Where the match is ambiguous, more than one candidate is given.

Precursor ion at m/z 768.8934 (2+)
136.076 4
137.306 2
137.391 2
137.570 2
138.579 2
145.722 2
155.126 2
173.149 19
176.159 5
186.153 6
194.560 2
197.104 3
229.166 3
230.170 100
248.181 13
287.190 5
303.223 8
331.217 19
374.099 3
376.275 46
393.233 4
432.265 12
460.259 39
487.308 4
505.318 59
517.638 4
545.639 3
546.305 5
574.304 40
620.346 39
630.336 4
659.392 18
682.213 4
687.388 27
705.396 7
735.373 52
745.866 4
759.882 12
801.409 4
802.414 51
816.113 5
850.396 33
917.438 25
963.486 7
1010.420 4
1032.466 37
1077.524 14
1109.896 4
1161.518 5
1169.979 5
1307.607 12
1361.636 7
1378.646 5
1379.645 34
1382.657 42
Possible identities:
1. (+229.16)-TENLN(+0.98)DDEK(+229.16) (0.99)
Chemical formula: C58[13C]8H107N13[15N]2O26; Monoisotopic mass: 1535.7721 Da; Explained intensity: 74%; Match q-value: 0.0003; Organism: Homo sapiens; Measured neutral mass: 1535.772 Da; Order taken from the database: none
Annotation: 230.170 (whole tag); 303.223 (a1); 331.217 (b1); 376.275 (y1); 432.265 (a2); 460.259 (b2); 487.308 (y2-H2O); 505.318 (y2); 546.305 (a3); 574.304 (b3); 620.346 (y3); 659.392 (a4); 687.388 (b4); 735.373 (y4); 759.882 (precursor-H2O++); 802.414 (b5); 850.396 (y5); 917.438 (b6); 963.486 (y6); 1032.466 (b7); 1077.524 (y7); 1161.518 (b8)

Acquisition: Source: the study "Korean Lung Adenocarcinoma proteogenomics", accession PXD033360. The specimen is from Homo sapiens. Sample conditions: material: lung tissue; clinical group: never-smoker lung adenocarcinoma without EGFR or ALK alteration; extract: tryptic peptides, high-pH reversed-phase fraction, global proteome; fraction: 22. Cleavage enzyme: trypsin. Acquired on Q Exactive with HCD.